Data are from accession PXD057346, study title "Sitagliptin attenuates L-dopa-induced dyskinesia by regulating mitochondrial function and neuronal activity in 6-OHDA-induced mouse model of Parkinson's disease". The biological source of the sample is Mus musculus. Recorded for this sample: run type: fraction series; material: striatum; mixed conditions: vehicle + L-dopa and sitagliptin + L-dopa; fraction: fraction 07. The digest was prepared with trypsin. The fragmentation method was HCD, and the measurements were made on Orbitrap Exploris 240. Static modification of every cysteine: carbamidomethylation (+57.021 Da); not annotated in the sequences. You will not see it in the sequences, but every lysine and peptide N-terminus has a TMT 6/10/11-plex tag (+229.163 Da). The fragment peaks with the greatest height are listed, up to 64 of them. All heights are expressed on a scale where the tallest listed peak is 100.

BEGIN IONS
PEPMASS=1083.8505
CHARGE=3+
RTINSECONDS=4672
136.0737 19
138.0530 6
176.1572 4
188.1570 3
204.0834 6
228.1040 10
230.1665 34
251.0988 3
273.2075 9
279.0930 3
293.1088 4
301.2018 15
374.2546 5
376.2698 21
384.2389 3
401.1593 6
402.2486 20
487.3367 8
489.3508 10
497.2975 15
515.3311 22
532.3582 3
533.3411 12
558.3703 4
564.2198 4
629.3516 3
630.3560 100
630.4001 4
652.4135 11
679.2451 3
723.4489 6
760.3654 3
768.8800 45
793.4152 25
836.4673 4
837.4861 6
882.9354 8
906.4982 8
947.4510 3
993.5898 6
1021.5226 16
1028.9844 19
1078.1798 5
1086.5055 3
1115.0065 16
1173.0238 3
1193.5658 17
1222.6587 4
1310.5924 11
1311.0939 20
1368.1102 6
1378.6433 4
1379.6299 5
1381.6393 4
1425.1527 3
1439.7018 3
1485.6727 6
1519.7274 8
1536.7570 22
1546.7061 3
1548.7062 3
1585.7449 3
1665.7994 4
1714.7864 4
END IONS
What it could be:
1. ATLN[Deamidated]YLN[Deamidated]GDYEVEPGCGGDRNAYLK [firm]
Mods: deamidation on N4 and deamidation on N7; Share of listed intensity explained: 85%; Bond coverage: 21 of 24; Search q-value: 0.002; From protein: Adenylate cyclase type 5 (Adcy5, P84309); Organism: Mus musculus; Measured neutral mass: 3248.530 Da; Order not shown by the fragments: G15-C16, G17-D19
Ion assignments: 136.0737 is imm. Y, 230.1665 is cleaved tag, 251.0988 is internal N[Deamidated]Y-CO, 273.2075 is a1, 279.0930 is internal N[Deamidated]Y, 293.1088 is internal YE, 301.2018 is b1, 374.2546 is a2, 376.2698 is y1, 384.2389 is b2-H2O, 401.1593 is internal LN[Deamidated]GD, 402.2486 is b2, 487.3367 is a3, 489.3508 is y2, 497.2975 is y6++, 515.3311 is b3, 630.3560 is b4, 652.4135 is y3, 723.4489 is y4, 760.3654 is y12-NH3++, 768.8800 is y12++, 793.4152 is b5, 837.4861 is y5, 882.9354 is y14++, 906.4982 is b6, 947.4510 is y15++, 993.5898 is y6, 1021.5226 is b7, 1028.9844 is y16++, 1078.1798 is precursor-NH3+++, 1086.5055 is y17++, 1115.0065 is y18++, 1193.5658 is b9, 1222.6587 is y9, 1310.5924 is y21++, 1311.0939 is y21++ iso1, 1368.1102 is y22++, 1439.7018 is y11, 1485.6727 is b11, 1519.7274 is y12-NH3, 1536.7570 is y12, 1665.7994 is y13